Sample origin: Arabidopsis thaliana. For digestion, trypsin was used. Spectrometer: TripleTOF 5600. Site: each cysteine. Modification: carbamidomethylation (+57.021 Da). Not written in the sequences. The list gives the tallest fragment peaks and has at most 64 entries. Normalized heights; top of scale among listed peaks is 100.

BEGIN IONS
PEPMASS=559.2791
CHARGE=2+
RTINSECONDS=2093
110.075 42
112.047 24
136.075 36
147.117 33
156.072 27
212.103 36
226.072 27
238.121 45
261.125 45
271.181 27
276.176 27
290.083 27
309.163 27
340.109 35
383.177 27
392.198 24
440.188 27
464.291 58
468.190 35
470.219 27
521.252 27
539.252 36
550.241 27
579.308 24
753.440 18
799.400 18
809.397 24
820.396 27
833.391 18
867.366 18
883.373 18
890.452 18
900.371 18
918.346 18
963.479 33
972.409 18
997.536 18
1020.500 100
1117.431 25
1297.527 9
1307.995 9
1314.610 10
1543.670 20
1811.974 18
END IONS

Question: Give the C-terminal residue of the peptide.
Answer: It is lysine (K).

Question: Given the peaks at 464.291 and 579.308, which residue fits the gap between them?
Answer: The match is aspartate (D): gap 115.017, residue mass 115.027.

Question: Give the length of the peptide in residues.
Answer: It contains 11 residues.

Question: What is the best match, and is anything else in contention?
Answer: PGGPTEDFGIK - 99%

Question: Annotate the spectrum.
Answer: y(4) (464.291); y(5) (579.308); y(7) (809.397); y(9) (963.479); y(10) (1020.500); b(3) (212.103); b(6) (539.252); b(5)-H2O (392.198)

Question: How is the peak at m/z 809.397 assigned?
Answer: At m/z 809.397: y(7), corresponding to the last 7 residues (TEDFGIK), charge 1+.

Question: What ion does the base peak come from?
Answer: m/z 1020.500 is y(10): the last 10 residues (GGPTEDFGIK), charge 1+.